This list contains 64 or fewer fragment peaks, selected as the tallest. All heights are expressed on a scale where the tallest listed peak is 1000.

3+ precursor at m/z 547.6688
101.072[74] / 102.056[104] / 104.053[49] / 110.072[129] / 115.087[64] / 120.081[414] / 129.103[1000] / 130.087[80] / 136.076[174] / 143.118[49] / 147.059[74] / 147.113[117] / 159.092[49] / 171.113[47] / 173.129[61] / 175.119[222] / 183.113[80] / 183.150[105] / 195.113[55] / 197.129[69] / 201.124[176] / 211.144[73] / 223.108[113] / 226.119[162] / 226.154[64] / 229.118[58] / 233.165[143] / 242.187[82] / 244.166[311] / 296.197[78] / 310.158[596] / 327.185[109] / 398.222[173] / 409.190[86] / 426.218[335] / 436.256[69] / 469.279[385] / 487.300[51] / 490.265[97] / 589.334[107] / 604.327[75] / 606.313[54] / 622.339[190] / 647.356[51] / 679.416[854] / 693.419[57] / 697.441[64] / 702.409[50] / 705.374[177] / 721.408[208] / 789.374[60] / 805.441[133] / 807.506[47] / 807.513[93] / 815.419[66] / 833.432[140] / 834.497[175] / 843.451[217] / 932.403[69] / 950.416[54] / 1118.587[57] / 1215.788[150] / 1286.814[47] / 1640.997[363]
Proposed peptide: K[+226.0776]APVVLKPLPQPK (prob. 85%)
Modified residues: biotinylation on K1
Theoretical neutral mass: 1639.9848 Da
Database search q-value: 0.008
Source protein: Uncharacterized protein (Tb03.48K5.60, Q582S6)
Species: Trypanosoma brucei
Residues whose order the peaks leave open: P3-V4, P8-L9, P10-Q11
Interpreted peaks: 101.072 imm. Q, 129.103 y1-H2O, 130.087 y1-NH3, 147.113 y1, 226.154 y2-H2O, 244.166 y2, 296.197 internal PVV, 327.185 a1, 398.222 a2, 409.190 b2-NH3, 426.218 b2, 436.256 internal PLPQ, 469.279 y4, 604.327 b4-H2O, 622.339 b4, 679.416 y6, 721.408 b5, 807.506 y7, 834.497 b6, 1215.788 y11, 1286.814 y12, 1640.997 precursor

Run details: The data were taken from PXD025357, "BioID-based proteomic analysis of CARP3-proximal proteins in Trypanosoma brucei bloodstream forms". Source organism: Trypanosoma brucei. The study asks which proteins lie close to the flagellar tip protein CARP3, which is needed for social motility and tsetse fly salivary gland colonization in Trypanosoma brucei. Sample details: material: cells; time: bloodstream form. Proteins were cut into peptides with trypsin. The peptides were measured on Q Exactive. Processing: isotope clusters collapsed and converted to charge 1; other peaks left as measured.